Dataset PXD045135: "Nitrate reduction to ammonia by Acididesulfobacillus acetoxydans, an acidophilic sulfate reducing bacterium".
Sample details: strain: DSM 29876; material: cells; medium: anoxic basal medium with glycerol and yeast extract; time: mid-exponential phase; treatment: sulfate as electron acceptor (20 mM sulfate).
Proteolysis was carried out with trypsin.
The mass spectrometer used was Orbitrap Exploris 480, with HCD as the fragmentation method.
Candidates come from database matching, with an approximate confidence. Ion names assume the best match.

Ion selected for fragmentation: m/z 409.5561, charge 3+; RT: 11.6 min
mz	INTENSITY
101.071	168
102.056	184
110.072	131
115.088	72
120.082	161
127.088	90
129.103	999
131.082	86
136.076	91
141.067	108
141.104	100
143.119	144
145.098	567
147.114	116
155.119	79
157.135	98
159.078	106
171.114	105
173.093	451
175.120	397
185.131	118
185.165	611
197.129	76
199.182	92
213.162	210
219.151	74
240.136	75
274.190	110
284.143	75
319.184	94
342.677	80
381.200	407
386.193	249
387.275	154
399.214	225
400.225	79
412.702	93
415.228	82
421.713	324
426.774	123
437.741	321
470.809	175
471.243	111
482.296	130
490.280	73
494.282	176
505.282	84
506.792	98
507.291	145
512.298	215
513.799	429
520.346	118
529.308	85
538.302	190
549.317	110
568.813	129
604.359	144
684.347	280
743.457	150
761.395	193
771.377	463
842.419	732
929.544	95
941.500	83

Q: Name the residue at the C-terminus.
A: That is arginine (R).

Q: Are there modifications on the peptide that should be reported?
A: No, none to report.

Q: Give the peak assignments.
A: {"110.072": "imm. H", "145.098": "a2", "173.093": "b2", "175.120": "y1", "342.677": "y6++", "381.200": "y3-H2O", "386.193": "y7++", "399.214": "y3", "412.702": "y8-H2O++", "421.713": "y8++", "471.243": "y9++", "494.282": "y4-H2O", "512.298": "y4", "684.347": "y6", "771.377": "y7", "842.419": "y8", "941.500": "y9"}

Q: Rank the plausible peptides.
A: TALVASGDLSHR (prob. 99%)

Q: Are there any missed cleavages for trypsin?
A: Missed sites: 0.

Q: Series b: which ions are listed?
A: b2.

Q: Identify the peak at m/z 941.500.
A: What appears at m/z 941.500 is y9, namely the last 9 residues (VASGDLSHR), charge 1+.

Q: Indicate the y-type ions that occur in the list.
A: y1, y3, y4, y6, y7, y8 and y9.